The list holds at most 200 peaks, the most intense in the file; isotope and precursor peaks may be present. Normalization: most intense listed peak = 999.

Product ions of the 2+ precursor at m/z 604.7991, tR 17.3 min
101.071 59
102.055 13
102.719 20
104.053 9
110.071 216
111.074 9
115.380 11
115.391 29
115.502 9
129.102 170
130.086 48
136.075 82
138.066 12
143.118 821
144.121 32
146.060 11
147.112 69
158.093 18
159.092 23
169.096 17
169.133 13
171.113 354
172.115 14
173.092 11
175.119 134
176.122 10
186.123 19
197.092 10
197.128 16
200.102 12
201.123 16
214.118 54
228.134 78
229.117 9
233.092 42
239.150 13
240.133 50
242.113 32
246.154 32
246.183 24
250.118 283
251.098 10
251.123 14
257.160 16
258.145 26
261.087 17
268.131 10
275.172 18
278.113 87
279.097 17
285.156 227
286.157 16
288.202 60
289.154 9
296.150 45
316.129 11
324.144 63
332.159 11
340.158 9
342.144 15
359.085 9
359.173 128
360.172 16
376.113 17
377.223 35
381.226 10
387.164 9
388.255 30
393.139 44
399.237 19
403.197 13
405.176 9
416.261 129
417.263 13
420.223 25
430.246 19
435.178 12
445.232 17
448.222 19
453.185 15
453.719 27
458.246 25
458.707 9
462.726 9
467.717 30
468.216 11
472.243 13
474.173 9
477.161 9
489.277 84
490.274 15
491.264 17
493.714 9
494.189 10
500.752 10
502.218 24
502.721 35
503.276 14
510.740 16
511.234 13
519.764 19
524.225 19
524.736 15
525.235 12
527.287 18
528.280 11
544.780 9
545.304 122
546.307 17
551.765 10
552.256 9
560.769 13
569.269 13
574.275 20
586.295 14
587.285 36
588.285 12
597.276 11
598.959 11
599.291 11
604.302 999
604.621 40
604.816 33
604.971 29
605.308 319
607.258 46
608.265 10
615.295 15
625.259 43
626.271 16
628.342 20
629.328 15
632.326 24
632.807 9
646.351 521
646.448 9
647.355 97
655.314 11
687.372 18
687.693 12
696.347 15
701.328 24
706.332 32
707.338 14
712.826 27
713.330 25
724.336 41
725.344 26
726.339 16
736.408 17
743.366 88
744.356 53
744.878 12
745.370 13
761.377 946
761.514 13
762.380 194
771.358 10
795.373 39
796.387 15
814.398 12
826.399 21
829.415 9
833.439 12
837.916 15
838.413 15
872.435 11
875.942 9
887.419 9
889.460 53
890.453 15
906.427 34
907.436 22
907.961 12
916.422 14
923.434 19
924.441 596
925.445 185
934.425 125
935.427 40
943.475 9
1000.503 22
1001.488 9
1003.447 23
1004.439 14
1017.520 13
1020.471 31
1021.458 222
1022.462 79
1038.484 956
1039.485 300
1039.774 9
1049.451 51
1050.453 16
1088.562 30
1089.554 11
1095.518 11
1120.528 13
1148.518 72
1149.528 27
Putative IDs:
1. AVNYDTEQLR: near certain, 99%
Modified residues: none; Elemental formula: C51H81N15O19; Precursor error: +0.3 ppm; Explained intensity: 60%; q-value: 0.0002; Taxon: Akkermansia muciniphila; Order not fixed by the main ion series: A1-V2
Assigned peaks:
Q immonium: 101.07
E immonium: 102.06
Y immonium: 136.08
a_2: 143.12
a_2 isotope: 144.12
y_1-NH3: 158.09
b_2: 171.11
b_2 isotope: 172.12
y_1: 175.12
y_1 isotope: 176.12
int(VN-CO): 186.12
int(VN): 214.12
int(NY-CO): 250.12
int(NY-CO) isotope: 251.12
a_3: 257.16
b_3-NH3: 268.13
int(NY): 278.11
int(YD): 279.10
b_3: 285.16
b_3 isotope: 286.16
y_2: 288.20
int(NYD): 393.14
y_3-NH3: 399.24
y_3: 416.26
y_3 isotope: 417.26
a_4: 420.22
b_4: 448.22
y_7-H2O++: 453.72
y_7++: 462.73
int(TEQL): 472.24
int(NYDT): 494.19
y_8-H2O++: 510.74
y_8-NH3++: 511.23
y_4-NH3: 528.28
y_4: 545.30
y_4 isotope: 546.31
y_9-NH3++: 560.77
y_5-H2O: 628.34
y_5-NH3: 629.33
y_5: 646.35
y_5 isotope: 647.36
y_6-H2O: 743.37
y_6-NH3: 744.36
y_6: 761.38
y_6 isotope: 762.38
y_7-H2O: 906.43
y_7-H2O isotope: 907.44
y_7: 924.44
y_7 isotope: 925.45
y_8-H2O: 1020.47
y_8-NH3: 1021.46
y_8-NH3 isotope: 1022.46
y_8: 1038.48
y_8 isotope: 1039.49
y_9-NH3: 1120.53

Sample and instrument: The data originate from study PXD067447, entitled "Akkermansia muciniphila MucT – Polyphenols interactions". The sample comes from Akkermansia muciniphila ATCC BAA-835. The sample: strain: MucT (ATCC BAA-835); material: cells; medium: basal medium; treatment: vehicle control; time: 21 h. Digestion of the proteins employed trypsin. Instrument = Orbitrap Exploris 480; fragmentation = HCD.